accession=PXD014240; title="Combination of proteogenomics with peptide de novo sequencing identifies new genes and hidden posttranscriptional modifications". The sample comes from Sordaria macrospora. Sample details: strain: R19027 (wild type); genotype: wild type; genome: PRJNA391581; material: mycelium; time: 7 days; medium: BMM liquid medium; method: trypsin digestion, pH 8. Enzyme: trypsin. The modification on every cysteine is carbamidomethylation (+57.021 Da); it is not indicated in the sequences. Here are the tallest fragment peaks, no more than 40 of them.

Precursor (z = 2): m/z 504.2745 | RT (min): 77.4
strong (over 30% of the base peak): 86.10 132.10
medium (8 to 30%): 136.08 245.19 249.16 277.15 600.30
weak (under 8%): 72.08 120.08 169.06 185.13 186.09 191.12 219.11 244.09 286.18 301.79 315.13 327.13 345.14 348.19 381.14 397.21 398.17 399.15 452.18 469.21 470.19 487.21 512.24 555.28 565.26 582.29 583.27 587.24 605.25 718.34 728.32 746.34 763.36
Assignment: ANETALYLL, probability 0.98
Modified residues: none | Chemical formula: C46H74N10O15 | Mass error: +0.9 ppm | Matched intensity: 88% | Bond coverage: 6 of 8 | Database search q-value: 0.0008 | Protein match: K Homology domain-containing protein (SMACR_00067, A0A8S8ZHL5) | Neutral mass: 1006.534 Da | Residues whose order the peaks leave open: A1-N2, T4-A5
Peak assignments: {"86.10": "immonium L/I", "132.10": "y1", "136.08": "immonium Y", "169.06": "b2-NH3", "185.13": "int. AL", "186.09": "b2", "244.09": "int. NE", "245.19": "y2", "249.16": "int. LY-CO", "277.15": "int. LY", "286.18": "int. TAL", "315.13": "b3", "327.13": "int. NET-H2O", "345.14": "int. NET", "348.19": "int. ALY", "398.17": "b4-H2O", "399.15": "b4-NH3", "469.21": "b5-H2O", "470.19": "b5-NH3", "487.21": "b5", "582.29": "b6-H2O", "583.27": "b6-NH3", "600.30": "b6", "746.34": "b7-NH3", "763.36": "b7"}